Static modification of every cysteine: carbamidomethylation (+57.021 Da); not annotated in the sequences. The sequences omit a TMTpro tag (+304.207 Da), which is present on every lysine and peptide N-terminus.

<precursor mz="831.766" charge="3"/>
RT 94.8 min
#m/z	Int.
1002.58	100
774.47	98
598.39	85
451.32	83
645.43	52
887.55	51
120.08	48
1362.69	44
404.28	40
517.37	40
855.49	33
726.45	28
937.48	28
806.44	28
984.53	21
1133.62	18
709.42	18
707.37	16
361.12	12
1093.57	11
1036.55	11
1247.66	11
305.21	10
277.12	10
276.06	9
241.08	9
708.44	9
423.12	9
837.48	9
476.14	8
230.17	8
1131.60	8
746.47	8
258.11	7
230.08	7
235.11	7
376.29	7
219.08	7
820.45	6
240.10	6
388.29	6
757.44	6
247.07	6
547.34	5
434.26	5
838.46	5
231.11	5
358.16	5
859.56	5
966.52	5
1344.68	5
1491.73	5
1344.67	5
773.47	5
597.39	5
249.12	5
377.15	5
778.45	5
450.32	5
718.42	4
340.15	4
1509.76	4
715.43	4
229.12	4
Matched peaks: 120.08 is imm. F, 219.08 is internal DM-28, 229.12 is internal LD, 230.08 is internal ND, 240.10 is internal QE-18, 247.07 is internal DM, 249.12 is internal FE-28, 258.11 is internal QE, 277.12 is internal FE, 305.21 is intact tag, 340.15 is internal ELD-18, 358.16 is internal ELD, 361.12 is internal DMN, 376.29 is a1, 377.15 is internal NDF, 404.28 is b1, 451.32 is y1, 476.14 is internal DMND, 517.37 is b2, 598.39 is y2, 645.43 is b3, 708.44 is y3-18, 709.42 is y3-17, 726.45 is y3, 746.47 is a4, 757.44 is b4-17, 774.47 is b4, 837.48 is y4-18, 838.46 is y4-17, 855.49 is y4, 859.56 is a5, 887.55 is b5, 966.52 is y5-18, 984.53 is y5, 1002.58 is b6, 1131.60 is y6, 1133.62 is b7, 1247.66 is b8, 1344.68 is b9-18, 1362.69 is b9, 1509.76 is b10
Plausible peptides:
1) VLQELDMNDFEEQFK (99%)
Calculated monoisotopic mass: 2492.2754 Da
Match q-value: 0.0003
Organism: Rattus norvegicus
Stretches of unproven order: none

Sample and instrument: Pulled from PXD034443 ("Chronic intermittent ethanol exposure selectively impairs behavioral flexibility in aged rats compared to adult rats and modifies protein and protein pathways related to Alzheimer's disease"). Sample origin: Rattus norvegicus. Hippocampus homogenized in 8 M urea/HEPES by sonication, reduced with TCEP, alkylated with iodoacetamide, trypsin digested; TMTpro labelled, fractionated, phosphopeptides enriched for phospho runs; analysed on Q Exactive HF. Sample details: material: hippocampus; time: young adult (8 weeks old at start); tmt mix: ethanol gavage and water gavage rats; fraction: 20. The proteins underwent trypsin digestion. Acquisition was done on Q Exactive HF.